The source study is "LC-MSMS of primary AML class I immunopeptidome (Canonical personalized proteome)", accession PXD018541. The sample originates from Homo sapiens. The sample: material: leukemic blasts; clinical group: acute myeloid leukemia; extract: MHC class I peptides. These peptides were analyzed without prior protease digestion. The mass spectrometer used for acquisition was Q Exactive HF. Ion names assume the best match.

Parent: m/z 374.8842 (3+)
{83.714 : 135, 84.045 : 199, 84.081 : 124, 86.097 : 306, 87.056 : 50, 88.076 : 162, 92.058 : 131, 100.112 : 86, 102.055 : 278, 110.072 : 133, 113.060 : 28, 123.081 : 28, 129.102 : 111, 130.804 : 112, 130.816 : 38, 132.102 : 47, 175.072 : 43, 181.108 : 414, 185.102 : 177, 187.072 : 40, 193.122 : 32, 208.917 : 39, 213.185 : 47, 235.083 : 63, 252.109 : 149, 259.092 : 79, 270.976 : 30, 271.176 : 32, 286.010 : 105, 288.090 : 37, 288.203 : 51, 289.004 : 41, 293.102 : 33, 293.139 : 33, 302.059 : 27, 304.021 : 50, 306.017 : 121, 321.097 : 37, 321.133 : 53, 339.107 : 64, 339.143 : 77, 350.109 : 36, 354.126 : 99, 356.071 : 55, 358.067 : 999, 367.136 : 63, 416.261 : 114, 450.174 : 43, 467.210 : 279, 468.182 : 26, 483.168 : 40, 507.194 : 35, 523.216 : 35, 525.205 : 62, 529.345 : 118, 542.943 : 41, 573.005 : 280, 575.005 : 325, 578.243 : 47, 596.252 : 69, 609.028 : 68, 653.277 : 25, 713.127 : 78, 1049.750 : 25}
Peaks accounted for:
ion	m/z
y1 +L	132.102
y2 +R	288.203
y3 +Q	416.261
y4 +L	529.345
b2 +NH	252.109
b3 +D	367.136
y2-17	271.176
b2-17	235.083
b3-17	350.109
a1	87.056
a3	339.143
imm Q-17	84.045
imm K-17	84.081
imm L/I	86.097
imm H	110.072
Matches:
* NHDKVLQRL [99%]
Modified residues: none; Molecular formula: C48H83N17O14; Precursor mass error: +0.2 ppm; Bond coverage: 6 of 8; Protein match: Pleckstrin homology domain-containing family M member 2 (PLEKHM2, Q8IWE5); Precursor neutral mass: 1121.631 Da